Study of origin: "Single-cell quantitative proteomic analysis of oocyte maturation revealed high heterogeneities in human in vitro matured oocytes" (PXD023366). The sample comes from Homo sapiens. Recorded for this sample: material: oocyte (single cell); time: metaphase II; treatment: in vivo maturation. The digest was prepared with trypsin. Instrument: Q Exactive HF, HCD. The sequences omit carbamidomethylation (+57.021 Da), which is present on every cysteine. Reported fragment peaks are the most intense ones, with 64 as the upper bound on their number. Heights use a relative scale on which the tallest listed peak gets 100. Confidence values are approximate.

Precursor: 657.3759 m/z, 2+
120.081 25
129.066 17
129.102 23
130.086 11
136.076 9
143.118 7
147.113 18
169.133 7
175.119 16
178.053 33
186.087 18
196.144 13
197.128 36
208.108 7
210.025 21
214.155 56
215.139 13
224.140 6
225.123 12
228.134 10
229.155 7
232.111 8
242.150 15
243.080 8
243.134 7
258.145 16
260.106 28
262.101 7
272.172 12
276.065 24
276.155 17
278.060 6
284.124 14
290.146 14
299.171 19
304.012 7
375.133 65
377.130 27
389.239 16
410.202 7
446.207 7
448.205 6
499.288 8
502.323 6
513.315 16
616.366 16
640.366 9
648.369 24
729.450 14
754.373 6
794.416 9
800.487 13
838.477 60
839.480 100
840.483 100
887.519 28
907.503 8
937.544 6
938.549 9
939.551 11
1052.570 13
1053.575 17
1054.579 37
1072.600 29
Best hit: QIGQSALNIIEK
Confidence: 99%
Theoretical neutral mass: 1312.7351 Da; Mass error: +1.7 ppm; Backbone bonds with an ion: 10 of 11; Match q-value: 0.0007; Protein: Importin subunit alpha-8 (KPNA7, A9QM74); Protein positions: 473-484; Species: Homo sapiens
Peak identities: y(1)-H2O at 129.10 | y(1)-NH3 at 130.09 | y(1) at 147.11 | a(2) at 214.16 | b(2)-H2O at 224.14 | b(2)-NH3 at 225.12 | b(2) at 242.15 | y(2)-H2O at 258.15 | y(2) at 276.16 | b(3) at 299.17 | y(3) at 389.24 | b(4)-NH3 at 410.20 | y(9)-H2O^2 at 499.29 | y(4) at 502.32 | y(5) at 616.37 | parent-H2O^2 at 648.37 | y(6) at 729.45 | b(8)-H2O at 794.42 | y(7) at 800.49 | y(8) at 887.52 | b(9)-H2O at 907.50 | y(10)-H2O at 1054.58 | y(10) at 1072.60
Apparently also in the isolation window: VCDVPLDQLPR, charge 2, m/z 656.34; its peaks: y(1) at 175.12 | b(2) at 260.11 | y(2) at 272.17 | b(3) at 375.13 | y(4) at 513.32 | y(7) at 838.48 | y(8) at 937.54 | y(9) at 1052.57